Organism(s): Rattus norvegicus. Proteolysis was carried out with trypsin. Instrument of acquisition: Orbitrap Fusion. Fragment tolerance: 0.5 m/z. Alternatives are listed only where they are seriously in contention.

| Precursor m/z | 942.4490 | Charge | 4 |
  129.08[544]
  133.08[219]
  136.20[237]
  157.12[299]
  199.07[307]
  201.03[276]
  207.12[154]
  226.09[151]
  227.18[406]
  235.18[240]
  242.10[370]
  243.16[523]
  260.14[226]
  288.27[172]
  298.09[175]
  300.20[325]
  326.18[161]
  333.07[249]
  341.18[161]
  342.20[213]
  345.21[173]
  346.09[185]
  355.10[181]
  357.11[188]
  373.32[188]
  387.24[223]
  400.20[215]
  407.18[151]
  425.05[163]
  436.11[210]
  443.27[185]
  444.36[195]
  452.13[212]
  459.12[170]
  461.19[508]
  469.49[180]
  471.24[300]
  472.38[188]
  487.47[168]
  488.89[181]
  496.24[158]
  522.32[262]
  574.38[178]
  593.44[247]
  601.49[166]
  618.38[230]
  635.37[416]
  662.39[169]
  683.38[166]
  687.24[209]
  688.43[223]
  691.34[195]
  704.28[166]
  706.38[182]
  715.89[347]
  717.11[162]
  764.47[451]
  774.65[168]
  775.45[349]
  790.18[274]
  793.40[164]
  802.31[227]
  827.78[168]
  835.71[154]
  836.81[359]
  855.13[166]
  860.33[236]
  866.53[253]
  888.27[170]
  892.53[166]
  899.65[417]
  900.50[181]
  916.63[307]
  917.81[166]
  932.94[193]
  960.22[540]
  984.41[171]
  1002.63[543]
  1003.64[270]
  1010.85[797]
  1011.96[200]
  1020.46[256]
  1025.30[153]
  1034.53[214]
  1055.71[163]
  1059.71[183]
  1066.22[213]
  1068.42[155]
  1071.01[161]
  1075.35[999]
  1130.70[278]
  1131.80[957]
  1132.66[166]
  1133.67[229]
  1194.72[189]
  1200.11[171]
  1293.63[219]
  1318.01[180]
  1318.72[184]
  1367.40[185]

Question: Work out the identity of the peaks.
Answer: 461.19 -> y4, 574.38 -> y5 +I, 899.65 -> y8 +PEV, 1059.71 -> y9 +C[+57.0215], 1130.70 -> y10 +A, 1293.63 -> y11 +Y, 715.89 -> y12^2 +H, 764.47 -> y13^2 +P, 960.22 -> y17^2, 1010.85 -> y18^2 +T, 1075.35 -> y19^2 +E, 1131.80 -> y20^2 +L, 1318.01 -> y24^2, 1367.40 -> y25^2 +V, 300.20 -> b3 +IAD, 635.37 -> b6 +FGM, 706.38 -> b7 +A, 793.40 -> b8 +S, 1034.53 -> b10 +LQ, 1133.67 -> b11 +V, 129.08 -> y1-H2O, 444.36 -> y4-NH3, 688.43 -> b7-H2O, 775.45 -> b8-H2O, 157.12 -> a2, 136.20 -> immonium Y, 900.50 -> y8 M+1

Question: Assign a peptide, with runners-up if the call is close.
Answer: IADFGMASLQVGDSLLETSC[+57.0215]GSPHYAC[+57.0215]PEVIKGEK, 99%

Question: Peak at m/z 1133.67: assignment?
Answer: m/z 1133.67, ion b11, the first 11 residues (IADFGMASLQV), charge 1+.